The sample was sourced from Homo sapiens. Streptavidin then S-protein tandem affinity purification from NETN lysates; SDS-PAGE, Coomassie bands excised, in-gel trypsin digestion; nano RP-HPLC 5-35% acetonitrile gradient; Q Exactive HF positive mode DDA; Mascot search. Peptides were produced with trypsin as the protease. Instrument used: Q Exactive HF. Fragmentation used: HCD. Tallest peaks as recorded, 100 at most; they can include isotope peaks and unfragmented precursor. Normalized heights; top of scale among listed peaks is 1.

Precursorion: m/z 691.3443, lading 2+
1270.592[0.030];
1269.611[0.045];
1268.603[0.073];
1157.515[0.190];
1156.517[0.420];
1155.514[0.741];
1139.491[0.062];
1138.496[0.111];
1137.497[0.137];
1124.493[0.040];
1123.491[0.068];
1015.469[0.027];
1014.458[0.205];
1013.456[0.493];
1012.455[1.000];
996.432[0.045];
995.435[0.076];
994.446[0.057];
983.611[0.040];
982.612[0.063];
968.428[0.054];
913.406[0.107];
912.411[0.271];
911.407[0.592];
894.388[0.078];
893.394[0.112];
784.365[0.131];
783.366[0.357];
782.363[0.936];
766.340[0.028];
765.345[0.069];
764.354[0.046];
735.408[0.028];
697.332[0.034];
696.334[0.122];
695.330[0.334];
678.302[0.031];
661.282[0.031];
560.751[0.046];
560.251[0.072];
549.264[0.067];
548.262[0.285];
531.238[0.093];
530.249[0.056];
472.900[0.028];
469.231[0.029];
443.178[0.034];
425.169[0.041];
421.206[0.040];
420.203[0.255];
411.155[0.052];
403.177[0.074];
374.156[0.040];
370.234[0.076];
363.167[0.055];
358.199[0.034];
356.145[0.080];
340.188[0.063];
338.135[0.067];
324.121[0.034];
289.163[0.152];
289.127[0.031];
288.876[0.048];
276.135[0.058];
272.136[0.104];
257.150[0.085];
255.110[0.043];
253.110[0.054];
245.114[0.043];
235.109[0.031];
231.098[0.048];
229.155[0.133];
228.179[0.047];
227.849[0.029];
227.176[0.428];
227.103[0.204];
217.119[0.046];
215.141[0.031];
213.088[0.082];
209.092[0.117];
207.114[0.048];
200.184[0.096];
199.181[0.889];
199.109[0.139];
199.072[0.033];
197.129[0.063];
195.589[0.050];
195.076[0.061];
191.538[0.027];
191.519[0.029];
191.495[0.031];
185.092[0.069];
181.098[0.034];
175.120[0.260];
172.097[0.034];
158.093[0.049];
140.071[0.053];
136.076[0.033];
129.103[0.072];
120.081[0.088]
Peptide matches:
#1 LLE[Methyl]TESFQMNR [90%]
Formula: C59H96N16O20S
Monoisotopic mass: 1380.6708 Da
Precursor mass error: +2.4 ppm
Intensity explained: 84%
Bonds covered: 10 of 10
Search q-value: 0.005
From protein: Acetyl-CoA carboxylase 1 (ACACA, Q13085)
Taxon: Homo sapiens
Observed mass: 1380.674 Da
Explained peaks: y8 at 1012.455, y6 at 782.363, a2 at 199.181, y9 at 1155.514, y7 at 911.407, y8 isotope at 1013.456, b2 at 227.176, y9 isotope at 1156.517, y6 isotope at 783.366, y5 at 695.330, y4 at 548.262, y7 isotope at 912.411, y1 at 175.120, y3 at 420.203, y8 2nd isotope at 1014.458, E[Methyl]T-H2O internal at 227.103, y9 2nd isotope at 1157.515, y2 at 289.163, y9-H2O at 1137.497, LE[Methyl]-CO internal at 229.155, y6 2nd isotope at 784.365, y5 isotope at 696.334, y7-H2O at 893.394, y9-H2O isotope at 1138.496, y2-NH3 at 272.136, a2 isotope at 200.184, y4-NH3 at 531.238, immonium F at 120.081, LE[Methyl] internal at 257.150, TE-H2O internal at 213.088, E[Methyl]TE-H2O internal at 356.145, b3 at 370.234, y8-NH3 at 995.435, y3-NH3 at 403.177, y10 at 1268.603, y4 isotope at 549.264, LE[Methyl]T-H2O internal at 340.188, y9-H2O 2nd isotope at 1139.491, FQ internal at 276.135, y8-H2O at 994.446, y4-H2O at 530.249, SFQ internal at 363.167, y1-NH3 at 158.093, TE internal at 231.098, SF-CO internal at 207.114, b2 isotope at 228.179, E[Methyl]T-CO internal at 217.119, y6-H2O at 764.354, y10 isotope at 1269.611, y8-NH3 isotope at 996.432, E[Methyl]T internal at 245.114, E[Methyl]TE internal at 374.156, y3 isotope at 421.206, y5 2nd isotope at 697.332, LE[Methyl]T internal at 358.199, SF internal at 235.109, y5-NH3 at 678.302, y8 3rd isotope at 1015.469